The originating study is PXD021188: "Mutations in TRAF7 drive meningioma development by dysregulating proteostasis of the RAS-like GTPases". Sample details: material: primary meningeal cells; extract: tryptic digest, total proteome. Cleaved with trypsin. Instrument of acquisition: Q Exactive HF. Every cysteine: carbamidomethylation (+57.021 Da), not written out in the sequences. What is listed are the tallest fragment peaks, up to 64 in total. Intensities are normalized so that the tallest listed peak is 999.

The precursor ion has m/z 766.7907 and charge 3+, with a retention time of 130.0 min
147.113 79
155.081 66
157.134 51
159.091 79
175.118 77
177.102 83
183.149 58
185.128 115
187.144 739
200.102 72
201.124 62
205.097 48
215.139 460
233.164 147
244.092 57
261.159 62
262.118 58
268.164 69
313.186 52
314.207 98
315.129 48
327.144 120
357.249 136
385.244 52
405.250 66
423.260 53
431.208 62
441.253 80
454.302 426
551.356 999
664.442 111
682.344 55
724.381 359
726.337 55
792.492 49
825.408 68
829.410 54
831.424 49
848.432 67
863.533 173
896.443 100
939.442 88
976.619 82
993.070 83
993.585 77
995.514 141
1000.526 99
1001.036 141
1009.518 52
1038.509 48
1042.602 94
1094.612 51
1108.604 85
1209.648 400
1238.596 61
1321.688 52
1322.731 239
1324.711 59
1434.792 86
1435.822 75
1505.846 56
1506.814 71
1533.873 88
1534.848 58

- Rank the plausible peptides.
  TLVAVERPLDDIIAQLPPPIK [secure, 99%]

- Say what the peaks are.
  y(1)+ 147.113
internal IA-CO 157.134
internal IA 185.128
a(2)+ 187.144
internal AQ 200.102
b(2)+ 215.139
internal IAQ 313.186
b(3)+ 314.207
y(3)+ 357.249
b(4)+ 385.244
internal LPPP 405.250
y(4)+ 454.302
y(5)+ 551.356
y(6)+ 664.442
y(7)+ 792.492
y(8)+ 863.533
y(9)+ 976.619
y(18)++ 993.070
y(19)++ 1042.602
b(10)+ 1094.612
b(11)+ 1209.648
b(12)+ 1322.731
b(13)+ 1435.822

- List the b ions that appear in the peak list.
  b2, b3, b4, b10, b11, b12 and b13.

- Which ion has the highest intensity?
  It is y(5)+ at m/z 551.356: the last 5 residues (PPPIK), charge 1+.

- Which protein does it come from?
  U3 small nucleolar RNA-associated protein 4 homolog (UTP4, Q969X6), residues 660 to 680.

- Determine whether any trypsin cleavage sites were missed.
  No.